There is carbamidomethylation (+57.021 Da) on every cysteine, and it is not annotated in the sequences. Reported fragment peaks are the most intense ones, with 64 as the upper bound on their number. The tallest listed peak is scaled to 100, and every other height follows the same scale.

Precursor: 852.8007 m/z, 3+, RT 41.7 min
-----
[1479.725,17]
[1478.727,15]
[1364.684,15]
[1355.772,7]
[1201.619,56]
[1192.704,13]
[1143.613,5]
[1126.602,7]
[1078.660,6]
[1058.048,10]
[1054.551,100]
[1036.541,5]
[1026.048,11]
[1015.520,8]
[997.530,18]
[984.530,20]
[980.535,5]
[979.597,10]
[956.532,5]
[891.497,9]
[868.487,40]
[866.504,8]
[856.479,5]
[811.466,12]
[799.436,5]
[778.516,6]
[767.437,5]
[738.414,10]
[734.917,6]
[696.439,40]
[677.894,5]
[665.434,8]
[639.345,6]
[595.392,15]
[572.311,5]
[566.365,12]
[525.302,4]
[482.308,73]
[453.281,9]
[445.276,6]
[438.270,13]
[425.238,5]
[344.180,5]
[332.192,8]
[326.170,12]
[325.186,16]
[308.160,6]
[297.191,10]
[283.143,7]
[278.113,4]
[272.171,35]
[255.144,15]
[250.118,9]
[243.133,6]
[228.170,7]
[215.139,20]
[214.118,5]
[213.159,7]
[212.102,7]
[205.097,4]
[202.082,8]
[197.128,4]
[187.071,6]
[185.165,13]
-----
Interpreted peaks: 332.19 -> y4 | 445.28 -> y5 +L | 438.27 -> y9++ | 677.89 -> y13++ | 734.92 -> y14++ +N | 799.44 -> y15++ +E | 891.50 -> y17++ +AL | 243.13 -> b2 +EI | 425.24 -> b4-H2O | 215.14 -> a2
Best hit: EISIM(ox)GKALENPERPFVAILGGAK
Estimated confidence: highly likely, 90%
Lower-ranked matches: -
Modified residues: oxidation on M5
Molecular formula: C114H190N30O34S
Calculated mass: 2555.3781 Da
Matched intensity: 10%
Backbone bonds with an ion: 8 of 23
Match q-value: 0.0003
Taxon: Tepidimicrobium xylanilyticum
Residues the ladder does not order: E1-I2, S3-K7, A8-L9, P12-P15, F16-I19, G21-K24

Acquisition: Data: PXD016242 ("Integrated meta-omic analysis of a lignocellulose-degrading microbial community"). Conditions of this sample: organism: SEM1b microbial consortium (Ruminiclostridium thermocellum, Coprothermobacter proteolyticus, Methanothermobacter thermautotrophicus and others); material: cells from culture; medium: spruce cellulose medium; time: 13 h. For digestion, trypsin was used. Setup: Q Exactive, HCD.